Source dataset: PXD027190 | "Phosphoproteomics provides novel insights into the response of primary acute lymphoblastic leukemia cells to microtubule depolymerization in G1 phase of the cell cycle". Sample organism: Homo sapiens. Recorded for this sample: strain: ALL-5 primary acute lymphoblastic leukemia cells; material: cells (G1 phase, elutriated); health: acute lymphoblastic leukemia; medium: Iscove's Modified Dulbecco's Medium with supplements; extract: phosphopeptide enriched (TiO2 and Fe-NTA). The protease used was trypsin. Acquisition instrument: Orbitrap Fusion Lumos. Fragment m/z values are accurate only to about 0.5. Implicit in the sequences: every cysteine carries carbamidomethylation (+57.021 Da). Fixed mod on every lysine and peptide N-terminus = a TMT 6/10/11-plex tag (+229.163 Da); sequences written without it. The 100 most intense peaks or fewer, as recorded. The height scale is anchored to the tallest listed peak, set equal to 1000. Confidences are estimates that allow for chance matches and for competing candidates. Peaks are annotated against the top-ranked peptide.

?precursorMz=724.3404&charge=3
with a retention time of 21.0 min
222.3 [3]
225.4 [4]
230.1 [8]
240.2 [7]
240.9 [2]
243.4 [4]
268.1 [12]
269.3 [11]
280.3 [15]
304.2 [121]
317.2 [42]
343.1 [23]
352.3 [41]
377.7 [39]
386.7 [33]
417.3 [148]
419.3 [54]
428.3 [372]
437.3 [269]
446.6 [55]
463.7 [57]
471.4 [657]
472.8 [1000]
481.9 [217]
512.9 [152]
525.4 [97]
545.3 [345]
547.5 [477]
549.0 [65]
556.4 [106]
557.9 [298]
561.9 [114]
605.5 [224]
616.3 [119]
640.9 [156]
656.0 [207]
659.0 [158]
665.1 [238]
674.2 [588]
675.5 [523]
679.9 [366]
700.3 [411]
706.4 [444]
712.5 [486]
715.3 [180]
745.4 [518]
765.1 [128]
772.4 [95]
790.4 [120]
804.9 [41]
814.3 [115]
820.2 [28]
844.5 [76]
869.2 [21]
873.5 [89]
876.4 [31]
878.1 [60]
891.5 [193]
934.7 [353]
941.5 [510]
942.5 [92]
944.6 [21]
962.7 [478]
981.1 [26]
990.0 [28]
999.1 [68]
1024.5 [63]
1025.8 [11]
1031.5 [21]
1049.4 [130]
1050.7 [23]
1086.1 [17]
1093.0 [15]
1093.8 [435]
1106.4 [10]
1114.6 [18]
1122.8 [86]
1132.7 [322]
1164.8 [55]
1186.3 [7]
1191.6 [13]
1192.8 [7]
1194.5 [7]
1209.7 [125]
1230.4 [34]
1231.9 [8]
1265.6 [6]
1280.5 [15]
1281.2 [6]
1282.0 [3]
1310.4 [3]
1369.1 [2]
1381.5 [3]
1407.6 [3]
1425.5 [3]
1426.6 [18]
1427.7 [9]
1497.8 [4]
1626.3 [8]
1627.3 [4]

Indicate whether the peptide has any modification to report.
Yes, the peptide carries phosphorylation on T10.

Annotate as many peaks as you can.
[(304.2, "y2"), (317.2, "b1"), (352.3, "b5²⁺"), (417.3, "y3"), (471.4, "y8²⁺"), (481.9, "b8²⁺"), (512.9, "y9-H3PO4²⁺"), (525.4, "b9²⁺"), (545.3, "y4"), (556.4, "y10-H3PO4²⁺"), (561.9, "y9²⁺"), (605.5, "y10²⁺"), (616.3, "b4"), (640.9, "y11²⁺"), (665.1, "b12-H3PO4²⁺"), (700.3, "b13-H3PO4²⁺"), (745.4, "y6"), (765.1, "b14-H3PO4²⁺"), (772.4, "b6-H2O"), (790.4, "b6"), (804.9, "b14-H2O²⁺"), (814.3, "b14²⁺"), (844.5, "y7"), (873.5, "b7-H2O"), (878.1, "b15²⁺"), (891.5, "b7"), (934.7, "b16²⁺"), (941.5, "y8"), (942.5, "y8 iso1"), (944.6, "b8-H2O"), (962.7, "b8"), (990.0, "b17-H2O²⁺"), (999.1, "b17²⁺"), (1024.5, "y9-H3PO4"), (1031.5, "b9-H2O"), (1049.4, "b9"), (1209.7, "y10"), (1230.4, "b10")]

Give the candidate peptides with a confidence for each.
SPSDSSTAST(ph)PVAEQIER [99%]

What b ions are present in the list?
b1, b4, b5, b6, b7, b8, b9, b10, b14, b15, b16 and b17.

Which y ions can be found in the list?
y2, y3, y4, y6, y7, y8, y9, y10 and y11.